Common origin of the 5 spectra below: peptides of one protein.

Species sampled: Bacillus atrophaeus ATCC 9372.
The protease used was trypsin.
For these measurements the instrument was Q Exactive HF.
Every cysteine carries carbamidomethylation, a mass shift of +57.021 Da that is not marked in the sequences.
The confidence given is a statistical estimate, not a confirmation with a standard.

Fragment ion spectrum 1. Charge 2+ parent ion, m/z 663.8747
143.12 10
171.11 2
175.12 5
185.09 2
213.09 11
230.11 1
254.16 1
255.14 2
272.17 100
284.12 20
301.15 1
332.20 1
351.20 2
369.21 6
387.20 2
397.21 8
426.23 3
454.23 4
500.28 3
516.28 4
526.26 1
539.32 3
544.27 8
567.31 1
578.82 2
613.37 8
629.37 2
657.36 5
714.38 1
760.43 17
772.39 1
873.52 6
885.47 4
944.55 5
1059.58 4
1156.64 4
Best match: GLPDALFIIDPR (prob. 0.99)
Interpreted peaks:
175.12 y1
272.17 y2
387.20 y3
500.28 y4
613.37 y5
760.43 y6
873.52 y7
944.55 y8
1059.58 y9
1156.64 y10
578.82 y10^2
171.11 b2
454.23 b5
567.31 b6
714.38 b7
254.16 y2-H2O
255.14 y2-NH3
143.12 a2
426.23 a5
539.32 a6
185.09 int PD-CO
213.09 int PD
284.12 int PDA
332.20 int ALF
397.21 int LPDA
544.27 int PDALF
657.36 int PDALFI

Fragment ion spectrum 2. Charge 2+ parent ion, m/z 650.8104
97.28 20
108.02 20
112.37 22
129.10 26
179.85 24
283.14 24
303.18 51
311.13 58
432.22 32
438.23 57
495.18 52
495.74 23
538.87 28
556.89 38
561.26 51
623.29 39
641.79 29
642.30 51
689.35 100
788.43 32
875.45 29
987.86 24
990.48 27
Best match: [-17.0265]-QAQDSVKEEAGR (prob. 0.99)
Interpreted peaks:
303.18 y3
432.22 y4
561.26 y5
689.35 y6
788.43 y7
875.45 y8
438.23 y8^2
990.48 y9
495.74 y9^2
311.13 b3
495.18 b5-H2O
283.14 a3
641.79 parent-H2O^2
642.30 parent-NH3^2

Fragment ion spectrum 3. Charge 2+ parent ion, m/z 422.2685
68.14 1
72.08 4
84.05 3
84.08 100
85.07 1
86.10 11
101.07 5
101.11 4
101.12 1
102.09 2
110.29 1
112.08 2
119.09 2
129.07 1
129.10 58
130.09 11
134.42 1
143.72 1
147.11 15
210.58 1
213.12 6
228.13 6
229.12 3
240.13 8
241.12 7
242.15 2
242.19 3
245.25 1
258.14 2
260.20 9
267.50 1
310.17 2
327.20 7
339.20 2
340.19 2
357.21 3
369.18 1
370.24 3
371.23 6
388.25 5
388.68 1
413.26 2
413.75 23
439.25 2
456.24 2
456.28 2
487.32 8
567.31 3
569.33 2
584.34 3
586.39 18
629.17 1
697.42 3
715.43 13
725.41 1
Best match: KEVVQLK (prob. 0.99)
Interpreted peaks:
147.11 y1
260.20 y2
388.25 y3
487.32 y4
586.39 y5
715.43 y6
258.14 b2
357.21 b3
456.28 b4
584.34 b5
697.42 b6
129.10 y1-H2O
130.09 y1-NH3
242.19 y2-H2O
370.24 y3-H2O
371.23 y3-NH3
240.13 b2-H2O
241.12 b2-NH3
339.20 b3-H2O
340.19 b3-NH3
439.25 b4-NH3
567.31 b5-NH3
101.11 a1
413.26 parent-H2O^2
413.75 parent-NH3^2
228.13 int VQ
229.12 int EV
242.15 int QL
327.20 int VVQ
456.24 int EVVQ
72.08 Imm-V
84.05 Imm-E-H2O
84.08 Imm-K-NH3
86.10 Imm-L/I
101.07 Imm-Q

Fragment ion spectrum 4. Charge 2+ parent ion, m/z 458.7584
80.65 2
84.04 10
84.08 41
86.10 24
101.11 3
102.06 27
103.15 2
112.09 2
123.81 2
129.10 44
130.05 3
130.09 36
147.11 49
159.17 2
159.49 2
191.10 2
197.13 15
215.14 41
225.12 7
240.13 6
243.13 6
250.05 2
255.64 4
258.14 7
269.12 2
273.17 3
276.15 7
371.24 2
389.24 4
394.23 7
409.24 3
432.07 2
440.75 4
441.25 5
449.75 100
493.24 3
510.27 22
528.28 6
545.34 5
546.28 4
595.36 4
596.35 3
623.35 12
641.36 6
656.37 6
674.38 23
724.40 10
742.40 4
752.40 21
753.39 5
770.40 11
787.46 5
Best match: ELERLEK (prob. 0.99)
Interpreted peaks:
147.11 y1
276.15 y2
389.24 y3
545.34 y4
273.17 y4^2
674.38 y5
787.46 y6
394.23 y6^2
243.13 b2
528.28 b4
641.36 b5
770.40 b6
129.10 y1-H2O
130.09 y1-NH3
258.14 y2-H2O
656.37 y5-H2O
225.12 b2-H2O
510.27 b4-H2O
255.64 b4-H2O^2
623.35 b5-H2O
752.40 b6-H2O
753.39 b6-NH3
102.06 a1
215.14 a2
449.75 parent-H2O^2
84.04 Imm-E-H2O
84.08 Imm-K-NH3
86.10 Imm-L/I
101.11 Imm-K
112.09 Imm-R-NH3

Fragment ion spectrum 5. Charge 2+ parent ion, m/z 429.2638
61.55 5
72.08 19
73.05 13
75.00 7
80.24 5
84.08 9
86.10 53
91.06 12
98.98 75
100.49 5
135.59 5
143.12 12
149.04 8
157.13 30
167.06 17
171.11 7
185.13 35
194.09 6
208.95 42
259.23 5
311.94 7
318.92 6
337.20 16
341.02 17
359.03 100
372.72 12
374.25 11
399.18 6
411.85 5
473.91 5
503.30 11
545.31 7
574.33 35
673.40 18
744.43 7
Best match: IAVAEARK (prob. 0.99)
Interpreted peaks:
374.25 y3
503.30 y4
574.33 y5
673.40 y6
337.20 y6^2
744.43 y7
372.72 y7^2
185.13 b2
157.13 a2
72.08 Imm-V
84.08 Imm-K-NH3
86.10 Imm-L/I

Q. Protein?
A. Small ribosomal subunit protein uS2 (rpsB, A0ABM5LWD6).

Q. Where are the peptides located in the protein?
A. QAQDSVKEEAGR (75-86), KEVVQLK (132-138), ELERLEK (140-146), GLPDALFIIDPR (156-167), IAVAEARK (171-178).

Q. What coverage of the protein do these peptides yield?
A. 46 of 243 residues; coverage 19%.